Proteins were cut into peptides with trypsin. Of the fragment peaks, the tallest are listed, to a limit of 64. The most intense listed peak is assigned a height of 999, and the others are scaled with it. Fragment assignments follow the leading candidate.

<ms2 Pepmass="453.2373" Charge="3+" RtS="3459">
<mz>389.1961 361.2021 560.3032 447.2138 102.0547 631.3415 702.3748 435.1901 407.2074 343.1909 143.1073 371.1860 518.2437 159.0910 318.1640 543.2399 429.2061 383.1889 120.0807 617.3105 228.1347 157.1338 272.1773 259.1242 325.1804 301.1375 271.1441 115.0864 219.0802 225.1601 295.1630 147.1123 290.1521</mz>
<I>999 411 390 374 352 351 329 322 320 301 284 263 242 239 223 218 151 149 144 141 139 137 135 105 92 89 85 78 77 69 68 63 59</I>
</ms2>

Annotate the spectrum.
y5 560.3032
y4 447.2138
E immonium 102.0547
y6 631.3415
y7 702.3748
b5 543.2399
y4-H2O 429.2061
b2 228.1347
y1 147.1123

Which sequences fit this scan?
NLEDAIAALENGK
Estimated confidence: 99%
Lower-ranked matches: none found

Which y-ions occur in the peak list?
y1, y4, y5, y6 and y7.

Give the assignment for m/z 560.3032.
That peak, m/z 560.3032, is y5: the last 5 residues (LENGK), charge 1+.

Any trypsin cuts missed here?
It has none.